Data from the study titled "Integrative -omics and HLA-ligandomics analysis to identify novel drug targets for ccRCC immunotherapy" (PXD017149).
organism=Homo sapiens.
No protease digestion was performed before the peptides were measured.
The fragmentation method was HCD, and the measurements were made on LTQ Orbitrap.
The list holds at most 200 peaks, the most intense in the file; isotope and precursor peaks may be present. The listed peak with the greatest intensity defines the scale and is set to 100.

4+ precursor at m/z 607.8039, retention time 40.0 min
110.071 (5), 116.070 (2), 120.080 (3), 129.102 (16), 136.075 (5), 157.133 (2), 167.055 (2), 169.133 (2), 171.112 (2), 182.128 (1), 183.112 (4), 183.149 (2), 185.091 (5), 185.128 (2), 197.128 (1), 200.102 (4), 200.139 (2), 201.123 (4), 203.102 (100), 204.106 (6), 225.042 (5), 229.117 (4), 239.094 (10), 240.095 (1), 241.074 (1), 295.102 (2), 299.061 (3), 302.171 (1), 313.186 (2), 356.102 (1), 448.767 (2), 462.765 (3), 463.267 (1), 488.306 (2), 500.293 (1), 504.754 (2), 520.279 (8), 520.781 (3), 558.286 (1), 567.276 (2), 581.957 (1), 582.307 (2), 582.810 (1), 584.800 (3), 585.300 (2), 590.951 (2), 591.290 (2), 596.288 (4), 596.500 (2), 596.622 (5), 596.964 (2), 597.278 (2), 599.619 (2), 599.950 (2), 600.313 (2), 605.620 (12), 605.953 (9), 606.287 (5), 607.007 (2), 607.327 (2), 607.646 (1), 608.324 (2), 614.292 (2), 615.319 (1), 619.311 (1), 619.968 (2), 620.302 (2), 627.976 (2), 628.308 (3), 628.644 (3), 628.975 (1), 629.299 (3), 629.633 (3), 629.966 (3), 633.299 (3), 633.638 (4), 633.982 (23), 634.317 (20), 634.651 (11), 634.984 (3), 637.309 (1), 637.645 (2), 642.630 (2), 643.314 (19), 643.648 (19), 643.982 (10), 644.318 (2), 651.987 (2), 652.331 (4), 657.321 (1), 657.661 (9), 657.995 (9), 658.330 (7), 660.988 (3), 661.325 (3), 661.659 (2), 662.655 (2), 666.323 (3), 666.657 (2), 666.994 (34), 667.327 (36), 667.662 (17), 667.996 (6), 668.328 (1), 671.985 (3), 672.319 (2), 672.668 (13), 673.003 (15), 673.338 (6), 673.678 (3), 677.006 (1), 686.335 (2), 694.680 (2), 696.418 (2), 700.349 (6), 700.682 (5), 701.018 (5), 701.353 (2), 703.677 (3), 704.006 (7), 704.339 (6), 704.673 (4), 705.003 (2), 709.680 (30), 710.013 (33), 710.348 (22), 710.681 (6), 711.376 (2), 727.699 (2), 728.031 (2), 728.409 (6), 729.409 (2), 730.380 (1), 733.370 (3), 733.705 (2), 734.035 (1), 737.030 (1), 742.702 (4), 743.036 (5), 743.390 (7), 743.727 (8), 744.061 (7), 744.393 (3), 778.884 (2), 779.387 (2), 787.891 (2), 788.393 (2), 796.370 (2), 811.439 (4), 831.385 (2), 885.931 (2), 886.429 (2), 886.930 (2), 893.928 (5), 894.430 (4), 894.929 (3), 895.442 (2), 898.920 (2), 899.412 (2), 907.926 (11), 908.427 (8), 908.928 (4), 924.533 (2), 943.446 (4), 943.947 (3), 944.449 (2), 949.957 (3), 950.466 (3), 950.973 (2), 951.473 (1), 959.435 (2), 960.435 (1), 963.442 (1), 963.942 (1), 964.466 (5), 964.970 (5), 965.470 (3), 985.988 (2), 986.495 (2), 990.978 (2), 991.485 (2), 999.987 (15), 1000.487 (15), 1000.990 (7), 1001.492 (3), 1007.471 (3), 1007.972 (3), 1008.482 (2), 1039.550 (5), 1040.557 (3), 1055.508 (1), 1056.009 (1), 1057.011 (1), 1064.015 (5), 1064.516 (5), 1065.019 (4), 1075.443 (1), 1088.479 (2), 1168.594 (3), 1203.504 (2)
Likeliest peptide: LDNTRKPVDEYKDCHLAQVPS
Estimated confidence: very high, 99%
Competing matches: none in contention
Modifications: none | Elemental formula: C104H166N30O35S | Monoisotopic mass: 2427.1853 Da | Intensity explained: 57% | Bonds covered: 13 of 20 | From protein: Serotransferrin (TF, P02787) | Order not fixed by the main ion series: L1-D2, N3-R5, P7-V8, Y11-K12, C14-H15, P20-S21
Annotation: imm. H = 110.071 | imm. Y = 136.075 | int LA-CO = 157.133 | int PV-CO = 169.133 | y2-H2O = 185.091 | int LA = 185.128 | int PV = 197.128 | int AQ = 200.102 | a2 = 201.123 | y2 = 203.102 | y2 isotope = 204.106 | b2 = 229.117 | int CH = 241.074 | y3 = 302.171 | int LAQ = 313.186 | int DCH = 356.102 | b8²⁺ = 462.765 | b8²⁺ isotope = 463.267 | int NTRK = 500.293 | b9²⁺ = 520.279 | b9²⁺ isotope = 520.781 | b10²⁺ = 584.800 | b10²⁺ isotope = 585.300 | b5 = 600.313 | b15³⁺ = 605.620 | b15³⁺ isotope = 605.953 | b15³⁺ 2nd isotope = 606.287 | b16³⁺ = 643.314 | b16³⁺ isotope = 643.648 | b16³⁺ 2nd isotope = 643.982 | b16³⁺ 3rd isotope = 644.318 | b11-H2O²⁺ = 657.321 | b17³⁺ = 666.994 | b17³⁺ isotope = 667.327 | b17³⁺ 2nd isotope = 667.662 | b17³⁺ 3rd isotope = 667.996 | b18³⁺ = 709.680 | b18³⁺ isotope = 710.013 | b18³⁺ 2nd isotope = 710.348 | b18³⁺ 3rd isotope = 710.681 | b6-NH3 = 711.376 | b6 = 728.409 | b6 isotope = 729.409 | b12²⁺ = 730.380 | b19³⁺ = 742.702 | b19³⁺ isotope = 743.036 | b13-H2O²⁺ = 778.884 | b13-H2O²⁺ isotope = 779.387 | b13²⁺ = 787.891 | b13²⁺ isotope = 788.393 | b15-H2O²⁺ = 898.920 | b15²⁺ = 907.926 | b15²⁺ isotope = 908.427 | b15²⁺ 2nd isotope = 908.928 | b8 = 924.533 | b16²⁺ = 964.466 | b16²⁺ isotope = 964.970 | b16²⁺ 2nd isotope = 965.470 | b17-H2O²⁺ = 990.978 | b17-H2O²⁺ isotope = 991.485 | b17²⁺ = 999.987 | b17²⁺ isotope = 1000.487 | b17²⁺ 2nd isotope = 1000.990 | b17²⁺ 3rd isotope = 1001.492 | b9 = 1039.550 | b9 isotope = 1040.557 | b18-NH3²⁺ = 1055.508 | b18-NH3²⁺ isotope = 1056.009 | b18²⁺ = 1064.015 | b18²⁺ isotope = 1064.516 | b18²⁺ 2nd isotope = 1065.019 | b10 = 1168.594